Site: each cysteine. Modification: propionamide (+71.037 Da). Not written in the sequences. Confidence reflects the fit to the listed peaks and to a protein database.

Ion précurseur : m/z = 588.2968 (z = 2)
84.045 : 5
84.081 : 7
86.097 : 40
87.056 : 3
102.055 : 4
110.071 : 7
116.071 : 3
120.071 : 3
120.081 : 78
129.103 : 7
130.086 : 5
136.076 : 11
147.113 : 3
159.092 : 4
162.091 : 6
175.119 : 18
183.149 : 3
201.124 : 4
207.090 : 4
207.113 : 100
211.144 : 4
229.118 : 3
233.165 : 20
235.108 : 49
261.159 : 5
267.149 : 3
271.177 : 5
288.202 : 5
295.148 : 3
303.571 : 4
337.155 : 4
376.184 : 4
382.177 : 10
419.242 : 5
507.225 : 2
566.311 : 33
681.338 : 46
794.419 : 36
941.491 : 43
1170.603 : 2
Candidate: SFFLDFMLR [0.99]
Calculated mass: 1174.5845 Da; Precursor error: -4.6 ppm; Matched intensity: 84%; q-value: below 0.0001; From protein: Atlastin GTPase 3 (ATL3, A0AAA9TZB6); Residues the ladder does not order: S1-F2
Peak identities:
m/z 86.10: L/I immonium
m/z 120.08: F immonium
m/z 175.12: y1
m/z 201.12: internal LD-CO
m/z 207.11: a2
m/z 229.12: internal LD
m/z 233.17: internal FL-CO
m/z 235.11: b2
m/z 261.16: internal FL
m/z 271.18: y2-NH3
m/z 288.20: y2
m/z 376.18: internal FLD
m/z 382.18: b3
m/z 419.24: y3
m/z 507.23: internal LDFM
m/z 566.31: y4
m/z 681.34: y5
m/z 794.42: y6
m/z 941.49: y7

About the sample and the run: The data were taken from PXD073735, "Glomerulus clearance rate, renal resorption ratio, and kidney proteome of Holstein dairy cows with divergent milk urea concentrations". The sample analysed here came from Bos taurus. Recorded for this sample: strain: German Holstein; material: kidney cortex and medulla; medium: total mixed ration, 15% crude protein. Digestion was done with trypsin. MS used: Q Exactive HF.